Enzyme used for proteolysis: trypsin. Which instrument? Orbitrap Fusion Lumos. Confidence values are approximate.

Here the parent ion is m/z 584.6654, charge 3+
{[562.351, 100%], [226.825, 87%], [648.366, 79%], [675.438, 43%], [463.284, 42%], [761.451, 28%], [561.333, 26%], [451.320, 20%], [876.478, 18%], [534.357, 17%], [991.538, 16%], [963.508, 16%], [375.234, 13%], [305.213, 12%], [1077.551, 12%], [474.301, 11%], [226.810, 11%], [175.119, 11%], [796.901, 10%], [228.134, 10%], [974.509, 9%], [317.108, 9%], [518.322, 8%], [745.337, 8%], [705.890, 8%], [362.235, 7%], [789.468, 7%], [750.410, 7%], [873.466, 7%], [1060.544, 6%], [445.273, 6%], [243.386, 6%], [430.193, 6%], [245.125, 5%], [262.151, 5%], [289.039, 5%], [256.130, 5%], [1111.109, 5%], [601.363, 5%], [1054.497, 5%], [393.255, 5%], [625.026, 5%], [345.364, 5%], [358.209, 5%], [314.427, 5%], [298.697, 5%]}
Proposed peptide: [+304.2071]-GTVLNSDISSVISR 99%
Modified residues: a TMTpro tag on the N-terminus | Theoretical neutral mass: 1750.9750 Da | Bonds covered: 13 of 13 | Neutral mass: 1750.974 Da | Order not fixed by the main ion series: none
Fragment annotation: y1 = 175.119 | int. LN = 228.134 | y2-NH3 = 245.125 | y2 = 262.151 | tag ion = 305.213 | int. NSD = 317.108 | y3-NH3 = 358.209 | b1 = 362.235 | y3 = 375.234 | int. LNSD = 430.193 | b2-H2O = 445.273 | b2 = 463.284 | y4 = 474.301 | a3 = 534.357 | y5 = 561.333 | b3 = 562.351 | y6 = 648.366 | b4 = 675.438 | y7 = 761.451 | y8 = 876.478 | y9 = 963.508 | b7-NH3 = 974.509 | b7 = 991.538 | y10 = 1077.551